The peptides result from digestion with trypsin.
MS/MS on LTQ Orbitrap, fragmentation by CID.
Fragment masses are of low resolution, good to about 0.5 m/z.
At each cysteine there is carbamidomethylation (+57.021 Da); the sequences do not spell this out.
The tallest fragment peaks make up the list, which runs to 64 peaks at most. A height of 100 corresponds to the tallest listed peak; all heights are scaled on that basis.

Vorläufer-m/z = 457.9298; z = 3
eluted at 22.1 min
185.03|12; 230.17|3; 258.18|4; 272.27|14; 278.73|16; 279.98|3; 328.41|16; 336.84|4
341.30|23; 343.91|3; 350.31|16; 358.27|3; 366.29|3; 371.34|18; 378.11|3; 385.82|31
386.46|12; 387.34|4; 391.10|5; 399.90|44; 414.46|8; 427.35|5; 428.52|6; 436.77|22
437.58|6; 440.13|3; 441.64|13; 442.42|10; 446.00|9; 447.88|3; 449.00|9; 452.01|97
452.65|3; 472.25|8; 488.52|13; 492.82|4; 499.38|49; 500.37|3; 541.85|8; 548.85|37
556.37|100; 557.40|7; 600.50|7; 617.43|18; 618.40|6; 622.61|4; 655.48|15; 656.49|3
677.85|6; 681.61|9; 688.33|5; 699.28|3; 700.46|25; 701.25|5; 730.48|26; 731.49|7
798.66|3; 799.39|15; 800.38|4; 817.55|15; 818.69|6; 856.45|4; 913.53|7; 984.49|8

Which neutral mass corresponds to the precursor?
1370.768 Da = 3 × (m/z − 1.00728).

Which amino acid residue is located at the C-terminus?
R, arginine.

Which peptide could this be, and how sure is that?
QFVDKVVGGAVPR (prob. 99%)

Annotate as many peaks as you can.
556.37 [y6] | 452.01 [p-H2O+++] | 499.38 [y5] | 399.90 [b7-H2O++] | 548.85 [y11++] | 700.46 [b6-NH3] | 371.34 [y3] | 328.41 [y7++] | 278.73 [y6++] | 350.31 [b6-H2O++] | 655.48 [y7] | 272.27 [y2] | 541.85 [b11-H2O++] | 913.53 [b9-NH3] | 557.40 [y6 iso1] | 258.18 [b2-H2O] | 622.61 [y12++] | 500.37 [y5 iso1] | 656.49 [y7 iso1] | 358.27 [b3-NH3]

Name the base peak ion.
The ion at m/z 556.37 is y6, corresponding to the last 6 residues (GGAVPR), charge 1+.